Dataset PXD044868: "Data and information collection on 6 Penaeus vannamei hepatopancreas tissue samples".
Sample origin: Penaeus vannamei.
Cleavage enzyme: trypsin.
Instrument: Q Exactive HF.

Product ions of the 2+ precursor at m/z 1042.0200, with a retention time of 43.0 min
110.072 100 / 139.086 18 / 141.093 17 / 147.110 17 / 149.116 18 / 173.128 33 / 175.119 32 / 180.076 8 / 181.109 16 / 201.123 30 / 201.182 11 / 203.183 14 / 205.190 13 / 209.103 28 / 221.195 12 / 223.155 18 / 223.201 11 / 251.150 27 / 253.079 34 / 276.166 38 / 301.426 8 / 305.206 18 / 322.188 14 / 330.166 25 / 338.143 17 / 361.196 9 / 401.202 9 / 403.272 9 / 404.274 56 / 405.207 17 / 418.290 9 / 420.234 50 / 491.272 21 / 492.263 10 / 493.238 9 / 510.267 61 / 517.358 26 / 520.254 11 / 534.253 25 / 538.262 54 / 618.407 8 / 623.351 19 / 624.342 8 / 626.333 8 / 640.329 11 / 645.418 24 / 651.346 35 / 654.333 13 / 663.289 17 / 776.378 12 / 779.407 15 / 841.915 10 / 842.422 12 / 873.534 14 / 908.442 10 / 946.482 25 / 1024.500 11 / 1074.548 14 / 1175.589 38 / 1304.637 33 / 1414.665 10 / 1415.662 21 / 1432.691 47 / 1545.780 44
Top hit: SLEAHLQETQGLLEEETR 0.99
PTMs: none; Formula: C87H143N25O34; Theoretical neutral mass: 2082.0229 Da; Explained intensity: 66%; Backbone bonds with an ion: 15 of 17; Protein match: Putative myosin heavy chain, non-muscle-like (C7M84_023302, A0A3R7MQU7); Protein positions: 841-858; Organism: Penaeus vannamei
Identified fragments:
mz,ion
110.072,imm. H
173.128,a2
175.119,y1
181.109,internal-AH-CO
201.123,b2
209.103,internal-AH
223.155,internal-HL-CO
251.150,internal-HL
276.166,y2
322.188,internal-AHL
330.166,b3
338.143,internal-EAH
401.202,b4
405.207,y3
510.267,a5
520.254,b5-H2O
534.253,y4
538.262,b5
623.351,a6
651.346,b6
654.333,b12++
663.289,y5
776.378,y6
779.407,b7
841.915,y14++
842.422,y14++ iso1
908.442,b8
946.482,y8
1074.548,y9
1175.589,y10
1304.637,y11
1414.665,y12-H2O
1415.662,y12-NH3
1432.691,y12
1545.780,y13